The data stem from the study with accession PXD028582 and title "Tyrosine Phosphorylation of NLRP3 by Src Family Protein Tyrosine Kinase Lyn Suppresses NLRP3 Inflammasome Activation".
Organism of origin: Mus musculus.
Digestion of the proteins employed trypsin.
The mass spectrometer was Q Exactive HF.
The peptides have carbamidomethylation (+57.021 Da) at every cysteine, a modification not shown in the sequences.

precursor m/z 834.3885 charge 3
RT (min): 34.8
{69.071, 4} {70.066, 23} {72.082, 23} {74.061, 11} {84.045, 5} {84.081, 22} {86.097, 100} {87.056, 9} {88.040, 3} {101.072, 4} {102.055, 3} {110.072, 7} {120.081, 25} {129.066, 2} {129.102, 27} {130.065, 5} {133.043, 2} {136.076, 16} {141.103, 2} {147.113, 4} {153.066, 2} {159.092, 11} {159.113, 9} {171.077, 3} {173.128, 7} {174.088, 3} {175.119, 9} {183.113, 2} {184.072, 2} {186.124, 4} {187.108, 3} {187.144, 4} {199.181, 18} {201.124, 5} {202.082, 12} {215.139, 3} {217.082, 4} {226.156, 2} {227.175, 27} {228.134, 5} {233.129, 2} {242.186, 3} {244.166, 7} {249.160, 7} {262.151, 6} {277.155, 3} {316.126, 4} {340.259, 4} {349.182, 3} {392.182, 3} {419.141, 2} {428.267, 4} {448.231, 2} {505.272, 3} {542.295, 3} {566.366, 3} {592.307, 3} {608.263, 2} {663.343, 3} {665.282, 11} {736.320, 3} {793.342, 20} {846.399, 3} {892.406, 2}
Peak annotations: 175.119 (y1+), 262.151 (y2+), 448.231 (y3+), 608.263 (y4+), 665.282 (y5+), 736.320 (y6+), 793.342 (y7+), 892.406 (y8+), 242.186 (b2+), 428.267 (b3+), 846.399 (b7+), 101.072 (GA-CO internal), 129.066 (GA internal), 174.088 (NS-CO internal), 184.072 (NS-H2O internal), 187.144 (TI-CO internal), 202.082 (NS internal), 215.139 (TI internal), 217.082 (SE internal), 228.134 (IN internal), 316.126 (NSN internal), 419.141 (SSED internal), 72.082 (Imm-V), 74.061 (Imm-T), 84.045 (Imm-E-H2O), 84.081 (Imm-K-NH3), 86.097 (Imm-L/I), 87.056 (Imm-N), 88.040 (Imm-D), 102.055 (Imm-E), 120.081 (Imm-F), 133.043 (Imm-C(cam)), 159.092 (Imm-W)
Likeliest peptide: KLWSSEDFSTINSNVGAGCWSR
Confidence in the match: 99%
Modified residues: only the fixed ones; Precursor error: -0.2 ppm; Share of listed intensity explained: 60%; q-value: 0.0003; Protein: Galactocerebrosidase (Galc, P54818); Measured neutral mass: 2500.144 Da